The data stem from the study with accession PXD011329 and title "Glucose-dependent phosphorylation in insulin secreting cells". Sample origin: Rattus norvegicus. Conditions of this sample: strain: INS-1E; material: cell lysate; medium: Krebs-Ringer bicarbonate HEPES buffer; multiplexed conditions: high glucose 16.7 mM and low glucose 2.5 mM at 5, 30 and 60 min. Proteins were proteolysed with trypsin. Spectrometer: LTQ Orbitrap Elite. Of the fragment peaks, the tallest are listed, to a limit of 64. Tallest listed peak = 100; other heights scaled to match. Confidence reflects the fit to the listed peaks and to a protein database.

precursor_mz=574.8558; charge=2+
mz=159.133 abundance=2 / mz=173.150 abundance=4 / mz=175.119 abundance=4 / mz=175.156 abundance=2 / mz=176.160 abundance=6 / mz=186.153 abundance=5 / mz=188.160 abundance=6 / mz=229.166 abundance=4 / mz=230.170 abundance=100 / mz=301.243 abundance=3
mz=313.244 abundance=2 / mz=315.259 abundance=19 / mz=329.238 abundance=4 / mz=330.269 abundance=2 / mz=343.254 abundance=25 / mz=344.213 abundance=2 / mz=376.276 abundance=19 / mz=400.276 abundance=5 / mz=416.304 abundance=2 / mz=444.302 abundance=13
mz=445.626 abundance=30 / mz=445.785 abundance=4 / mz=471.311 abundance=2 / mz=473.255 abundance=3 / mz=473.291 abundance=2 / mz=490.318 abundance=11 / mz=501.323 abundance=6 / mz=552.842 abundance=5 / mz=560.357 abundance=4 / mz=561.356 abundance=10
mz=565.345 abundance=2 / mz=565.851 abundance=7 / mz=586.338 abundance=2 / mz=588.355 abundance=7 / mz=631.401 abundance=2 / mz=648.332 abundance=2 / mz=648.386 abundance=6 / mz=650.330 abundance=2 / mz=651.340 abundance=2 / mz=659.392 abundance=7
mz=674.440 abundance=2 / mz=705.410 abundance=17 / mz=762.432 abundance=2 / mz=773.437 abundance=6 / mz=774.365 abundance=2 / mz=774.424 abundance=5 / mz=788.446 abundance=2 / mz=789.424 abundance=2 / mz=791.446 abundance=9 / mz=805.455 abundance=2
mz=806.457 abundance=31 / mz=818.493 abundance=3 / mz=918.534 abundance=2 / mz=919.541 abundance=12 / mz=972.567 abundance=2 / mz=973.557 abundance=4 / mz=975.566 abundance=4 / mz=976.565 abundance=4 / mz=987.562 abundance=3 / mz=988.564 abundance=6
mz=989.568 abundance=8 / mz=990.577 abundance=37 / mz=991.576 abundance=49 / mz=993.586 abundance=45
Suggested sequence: [TMT6plex]-LTGSANK[TMT6plex], 99%
Mods: a TMT 6/10/11-plex tag on the N-terminus and a TMT 6/10/11-plex tag on K7; Calculated monoisotopic mass: 1147.6967 Da; Precursor mass error: +0.3 ppm; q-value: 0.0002; Protein's organism: Rattus norvegicus; Stretches of unproven order: none
What each peak is:
* 376.28 = y1+ +K[TMT6plex]
* 490.32 = y2+ +N
* 561.36 = y3+ +A
* 648.39 = y4+ +S
* 705.41 = y5+ +G
* 806.46 = y6+ +T
* 343.25 = b1+ +[TMT6plex]-L
* 444.30 = b2+ +T
* 501.32 = b3+ +G
* 588.36 = b4+ +S
* 659.39 = b5+ +A
* 773.44 = b6+ +N
* 473.29 = y2-NH3+
* 788.45 = y6-H2O+
* 789.42 = y6-NH3+
* 315.26 = a1+
* 416.30 = a2+
* 560.36 = a4+
* 631.40 = a5+
* 565.85 = p-H2O++
* 230.17 = intact tag